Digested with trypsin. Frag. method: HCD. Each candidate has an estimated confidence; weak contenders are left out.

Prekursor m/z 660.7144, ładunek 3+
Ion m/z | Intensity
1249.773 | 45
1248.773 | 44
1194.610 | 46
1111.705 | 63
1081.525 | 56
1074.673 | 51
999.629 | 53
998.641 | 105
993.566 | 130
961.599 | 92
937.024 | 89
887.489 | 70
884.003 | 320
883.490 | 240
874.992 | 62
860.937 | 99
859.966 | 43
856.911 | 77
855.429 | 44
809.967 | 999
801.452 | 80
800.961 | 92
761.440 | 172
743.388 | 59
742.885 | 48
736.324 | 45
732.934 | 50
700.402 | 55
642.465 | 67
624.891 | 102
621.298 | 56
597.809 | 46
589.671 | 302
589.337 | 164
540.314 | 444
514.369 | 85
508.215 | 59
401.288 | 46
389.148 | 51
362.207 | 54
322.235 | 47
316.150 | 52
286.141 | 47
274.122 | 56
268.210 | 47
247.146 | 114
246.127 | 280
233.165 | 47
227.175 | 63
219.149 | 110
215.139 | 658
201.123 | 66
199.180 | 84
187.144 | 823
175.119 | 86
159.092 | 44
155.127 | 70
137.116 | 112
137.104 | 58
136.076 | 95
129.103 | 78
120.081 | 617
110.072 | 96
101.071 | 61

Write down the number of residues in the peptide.
Number of residues: 17.

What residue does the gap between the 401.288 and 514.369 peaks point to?
They sit 113.081 apart, and that matches leucine or isoleucine (L/I) (residue mass 113.084).

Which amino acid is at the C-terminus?
R, that is, arginine.

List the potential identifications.
TLFPGTDHIDQLKLILR
P(correct): 99%

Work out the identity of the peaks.
immonium Q: 101.07
immonium H: 110.07
immonium F: 120.08
y1: 175.12
a2: 187.14
int. LI-CO: 199.18
b2: 215.14
int. LI: 227.18
b3: 362.21
y3: 401.29
int. PGTDH: 508.22
y4: 514.37
y14+++: 540.31
y15+++: 589.34
y15+++ iso1: 589.67
int. PGTDHI: 621.30
y10++: 624.89
y5: 642.47
y12++: 732.93
y13++: 761.44
y14-H2O++: 800.96
y14-NH3++: 801.45
y14++: 809.97
y15-NH3++: 874.99
y15++: 883.49
y8: 998.64
y9: 1111.71
y10: 1248.77
y10 iso1: 1249.77